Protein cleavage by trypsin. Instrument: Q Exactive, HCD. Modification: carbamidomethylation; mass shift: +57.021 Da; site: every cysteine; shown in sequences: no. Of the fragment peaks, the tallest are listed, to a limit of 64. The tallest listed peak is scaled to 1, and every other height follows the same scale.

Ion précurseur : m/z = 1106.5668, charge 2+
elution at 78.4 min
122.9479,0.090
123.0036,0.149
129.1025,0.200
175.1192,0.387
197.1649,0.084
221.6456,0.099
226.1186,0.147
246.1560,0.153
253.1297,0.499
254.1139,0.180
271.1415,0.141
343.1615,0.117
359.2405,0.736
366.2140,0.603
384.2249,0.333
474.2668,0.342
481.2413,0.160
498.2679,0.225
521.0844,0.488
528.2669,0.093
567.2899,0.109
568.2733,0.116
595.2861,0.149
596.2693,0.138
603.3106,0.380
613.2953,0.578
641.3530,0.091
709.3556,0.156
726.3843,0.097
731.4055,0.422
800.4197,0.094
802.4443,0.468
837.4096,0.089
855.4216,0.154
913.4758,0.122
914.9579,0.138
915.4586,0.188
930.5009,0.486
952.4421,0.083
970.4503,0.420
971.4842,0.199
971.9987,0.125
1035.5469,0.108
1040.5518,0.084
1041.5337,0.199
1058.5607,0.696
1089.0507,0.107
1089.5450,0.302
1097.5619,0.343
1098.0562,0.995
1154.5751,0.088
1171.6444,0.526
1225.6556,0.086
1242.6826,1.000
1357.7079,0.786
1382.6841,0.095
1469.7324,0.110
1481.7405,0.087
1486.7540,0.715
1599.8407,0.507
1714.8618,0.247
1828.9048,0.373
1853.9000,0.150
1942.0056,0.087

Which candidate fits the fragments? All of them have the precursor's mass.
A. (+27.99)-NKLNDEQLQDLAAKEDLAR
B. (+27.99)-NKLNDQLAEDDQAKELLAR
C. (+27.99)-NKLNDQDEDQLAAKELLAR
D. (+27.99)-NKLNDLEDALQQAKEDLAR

The peptide is (+27.99)-NKLNDLEDALQQAKEDLAR (D). Per candidate, the matched b and y ions number 21 for A, 16 for B, 16 for C and 29 for D.

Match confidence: probable, 90%
Explained peaks: y1 (175.12), y2 (246.16), y3 (359.24), y4 (474.27), y5 (603.31), y6 (731.41), y7 (802.44), y8 (930.50), y9 (1058.56), y10 (1171.64), y11 (1242.68), y12 (1357.71), y13 (1486.75), y14 (1599.84), y14++ (800.42), y15 (1714.86), y16 (1828.90), y16++ (914.96), y17 (1942.01), y18++ (1035.55), b2 (271.14), b3 (384.22), b4 (498.27), b5 (613.30), b6 (726.38), b7 (855.42), b8 (970.45), b10 (1154.58), b16 (1853.90), y8-NH3 (913.48), y9-H2O (1040.55), y9-NH3 (1041.53), y11-NH3 (1225.66), y13-NH3 (1469.73), b2-H2O (253.13), b2-NH3 (254.11), b3-H2O (366.21), b4-NH3 (481.24), b5-H2O (595.29), b5-NH3 (596.27), b6-NH3 (709.36), b7-H2O (837.41), b8-H2O (952.44), precursor-H2O++ (1097.56), precursor-NH3++ (1098.06), internal LND (343.16), y16++ iso1 (915.46)